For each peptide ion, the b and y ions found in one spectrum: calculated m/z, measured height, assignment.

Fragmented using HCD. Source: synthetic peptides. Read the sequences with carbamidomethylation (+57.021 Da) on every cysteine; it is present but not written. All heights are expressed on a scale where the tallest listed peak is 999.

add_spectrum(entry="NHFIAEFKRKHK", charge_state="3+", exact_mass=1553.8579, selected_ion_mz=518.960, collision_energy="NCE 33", mz_values=[147.113,252.109,284.172,399.178,422.269,494.256,512.262,522.309,568.368,578.851,636.354,652.385,1043.611], intensity_values=[473,762,131,171,223,145,66,171,53,329,118,999,66], assignment=["y1","b2","y2","b3","y6^2+","b8^2+","b4","y8^2+","y4","y9^2+","b10^2+","y10^2+","y8"])

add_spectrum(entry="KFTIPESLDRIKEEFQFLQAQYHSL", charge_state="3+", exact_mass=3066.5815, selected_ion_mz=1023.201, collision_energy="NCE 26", mz_values=[110.071,276.171,356.193,377.218,490.302,519.256,647.315,718.352,779.435,843.957,846.410,917.491,959.495,981.520,1031.541,1106.563,1289.651], intensity_values=[285,428,642,214,999,285,143,285,71,71,214,143,214,357,143,71,285], assignment=["imm H","b2","y3","b3","b4","y4","y5","y6","b13^2+","b14^2+","y7","b15^2+","y8","b16^2+","b9","y9","y21^2+"])

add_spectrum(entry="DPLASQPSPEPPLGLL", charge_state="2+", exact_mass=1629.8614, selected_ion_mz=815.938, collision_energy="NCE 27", mz_values=[132.102,213.087,245.186,302.207,326.171,397.208,484.240,512.344,609.397,612.299,709.352,796.384,835.492,1019.577,1022.479,1305.705,1329.668,1386.690], intensity_values=[130,30,210,70,140,210,110,70,999,390,40,140,90,170,470,30,50,80], assignment=["y1","b2","y2","y3","b3","b4","b5","y5","y6","b6","b7","b8","y8","y10","b10","y13","b13","b14"])

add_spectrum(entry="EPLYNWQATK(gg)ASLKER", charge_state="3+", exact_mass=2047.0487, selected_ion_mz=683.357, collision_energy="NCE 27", mz_values=[175.119,227.103,304.162,316.690,340.187,352.208,432.257,473.277,503.250,523.801,545.341,559.320,623.349,632.373,703.410,716.389,773.410,854.942,911.484,945.548,1046.595,1117.632,1245.691], intensity_values=[50,20,60,30,10,30,70,80,10,120,40,270,300,150,190,719,999,529,220,60,90,140,30], assignment=["y1","b2","y2","y5^2+","b3","y6^2+","y3","y7^2+","b4","y8^2+","y4","y9^2+","y10^2+","y5","y6","y11^2+","y12^2+","y13^2+","y14^2+","y7","y8","y9","y10"])

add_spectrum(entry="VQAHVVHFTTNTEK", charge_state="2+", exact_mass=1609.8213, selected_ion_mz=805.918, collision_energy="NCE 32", mz_values=[147.113,228.134,276.155,299.171,377.203,436.230,491.246,510.275,535.299,592.294,617.820,634.367,656.836,668.344,692.354,693.341,756.384,771.426,840.410,918.494,977.469,1019.542,1076.537,1175.605,1234.633,1312.664,1383.702,1464.723], intensity_values=[166,366,144,200,144,755,155,55,599,144,89,333,344,67,377,244,133,222,422,189,777,78,999,444,78,178,233,89], assignment=["y1","b2","y2","b3","y3","b4","y4","b9^2+","b5","y5","b11^2+","b6","y11^2+","b12^2+","y12^2+","y6","y13^2+","b7","y7","b8","y8","b9","y9","y10","b11","y11","y12","b13"])

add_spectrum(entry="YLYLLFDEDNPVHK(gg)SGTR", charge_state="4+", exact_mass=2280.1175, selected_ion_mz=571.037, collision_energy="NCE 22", mz_values=[277.155,331.683,332.518,370.532,400.212,408.874,420.220,440.218,449.746,451.888,490.231,498.273,539.253,553.302,555.294,576.948,612.808,614.643,662.358,666.386,668.997,669.327,677.329,706.692,734.842,808.377,813.455,864.919,921.461,928.482,1172.551], intensity_values=[629,10,40,30,40,20,30,260,20,30,160,360,340,360,250,230,420,130,20,370,759,819,390,50,999,649,60,480,60,50,10], assignment=["b2","y5^2+","y8^3+","y9^3+","y6^2+","y10^3+","y4","b3","y7^2+","y11^3+","y12^3+","y8^2+","y13^3+","b4","y9^2+","y14^3+","y10^2+","y15^3+","y5","b5","y16^3+","b16^3+","y11^2+","y17^3+","y12^2+","y13^2+","b6","y14^2+","y15^2+","b7","b9"])

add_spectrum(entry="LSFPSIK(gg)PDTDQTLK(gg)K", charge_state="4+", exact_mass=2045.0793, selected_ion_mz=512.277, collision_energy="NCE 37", mz_values=[147.113,201.123,348.192,389.251,445.245,474.261,502.335,580.301,603.382,645.361,701.370,731.441,801.428,846.468,947.516,1062.543,1159.595], intensity_values=[430,599,70,999,70,110,480,320,599,70,170,230,60,160,200,180,400], assignment=["y1","b2","b3","y2","b4","y7^2+","y3","y9^2+","y4","b6","y10^2+","y5","y12^2+","y6","y7","y8","y9"])

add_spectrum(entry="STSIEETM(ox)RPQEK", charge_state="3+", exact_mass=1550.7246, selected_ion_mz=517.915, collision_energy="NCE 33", mz_values=[147.113,189.087,276.119,276.155,453.229,501.267,517.750,582.272,638.814,657.368,682.330,732.854,804.403,905.451,1034.494,1163.536], intensity_values=[110,340,20,40,80,110,290,659,340,50,999,50,50,90,80,120], assignment=["y1","b2","b3","y2","y7^2+","y4","y8^2+","y9^2+","y10^2+","y5","y11^2+","y12^2+","y6","y7","y8","y9"])

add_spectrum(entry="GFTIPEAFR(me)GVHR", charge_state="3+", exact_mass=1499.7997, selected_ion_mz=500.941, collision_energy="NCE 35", mz_values=[175.119,205.097,306.145,393.230,428.749,468.268,493.270,541.796,598.338,648.862], intensity_values=[210,100,110,10,120,50,80,999,150,360], assignment=["y1","b2","b3","y6^2+","y7^2+","y4","y8^2+","y9^2+","y10^2+","y11^2+"])

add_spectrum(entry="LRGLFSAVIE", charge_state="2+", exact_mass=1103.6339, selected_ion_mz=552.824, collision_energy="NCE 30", mz_values=[148.060,261.145,373.221,422.756,440.298,587.366,674.398,745.436,844.504,957.588], intensity_values=[340,400,80,30,40,10,20,460,999,140], assignment=["y1","y2","b7^2+","b8^2+","b4","b5","b6","b7","b8","b9"])

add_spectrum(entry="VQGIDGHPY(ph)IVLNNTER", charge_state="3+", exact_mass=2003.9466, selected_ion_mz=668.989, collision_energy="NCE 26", mz_values=[175.119,228.134,285.156,373.693,519.252,580.760,630.295,633.295,649.811,707.347,718.340,746.379,746.851,804.364,845.448,860.906,889.417,953.446,1298.614], intensity_values=[10,150,30,10,20,10,70,50,100,20,10,50,70,100,20,50,999,10,80], assignment=["y1","b2","b3","y6^2+","y4","b10^2+","b11^2+","y5","y10^2+","b7","y11^2+","y6","y12^2+","y13^2+","y7","y14^2+","y15^2+","y16^2+","y10"])

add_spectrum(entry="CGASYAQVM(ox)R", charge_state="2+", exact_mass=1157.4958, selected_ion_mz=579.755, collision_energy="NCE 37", mz_values=[175.119,218.059,289.096,322.154,376.129,421.223,549.281,620.318,783.382,870.414,941.451,998.472], intensity_values=[206,999,923,119,87,141,195,434,228,282,87,65], assignment=["y1","b2","b3","y2","b4","y3","y4","y5","y6","y7","y8","y9"])

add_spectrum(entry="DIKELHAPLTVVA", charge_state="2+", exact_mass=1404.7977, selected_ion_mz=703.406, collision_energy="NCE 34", mz_values=[189.123,229.118,357.213,368.703,404.222,452.748,486.256,509.290,559.814,599.376,609.348,736.399,807.436,1017.573,1118.620,1217.689], intensity_values=[528,185,86,171,342,128,114,185,371,71,100,314,999,171,300,243], assignment=["y2","b2","b3","b6^2+","b7^2+","b8^2+","b4","b9^2+","b10^2+","y6","b11^2+","b6","b7","b9","b10","b11"])